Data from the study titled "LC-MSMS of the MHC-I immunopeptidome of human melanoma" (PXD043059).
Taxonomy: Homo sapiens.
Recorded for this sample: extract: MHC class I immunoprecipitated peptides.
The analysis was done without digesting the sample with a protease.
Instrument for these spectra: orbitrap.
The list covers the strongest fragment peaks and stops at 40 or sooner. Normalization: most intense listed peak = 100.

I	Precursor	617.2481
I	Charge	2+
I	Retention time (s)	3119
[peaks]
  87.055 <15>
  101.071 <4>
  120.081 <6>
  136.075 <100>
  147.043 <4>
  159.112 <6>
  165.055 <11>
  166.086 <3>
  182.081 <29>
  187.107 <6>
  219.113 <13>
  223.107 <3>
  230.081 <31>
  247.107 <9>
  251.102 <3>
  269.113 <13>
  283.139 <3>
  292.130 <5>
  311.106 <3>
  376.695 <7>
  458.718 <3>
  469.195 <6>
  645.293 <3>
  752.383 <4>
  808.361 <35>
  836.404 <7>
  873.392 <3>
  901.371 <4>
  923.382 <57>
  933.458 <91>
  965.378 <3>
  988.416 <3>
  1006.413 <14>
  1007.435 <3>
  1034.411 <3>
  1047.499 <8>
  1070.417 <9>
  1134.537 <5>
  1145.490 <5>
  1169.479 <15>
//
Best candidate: YM[Oxidation]DYRGYSY
Confidence: very strong, 99%
Molecular formula: C56H72N12O18S; Precursor error: +0.7 ppm; Matched intensity: 49%; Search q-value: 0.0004; From protein: Chromodomain-helicase-DNA-binding protein 1-like (CHD1L, Q86WJ1); Position in protein: 382-390; Species: Homo sapiens; Measured neutral mass: 1232.482 Da; Residues whose order the peaks leave open: R5-Y7
Fragment matches:
136.08 → imm. Y
182.08 → y1
247.11 → b2-CH4SO
251.10 → y2-H2O
269.11 → y2
311.11 → b2
645.29 → y5
808.36 → y6
923.38 → y7
965.38 → b7
988.42 → b8-CH4SO
1034.41 → b8-H2O
1070.42 → y8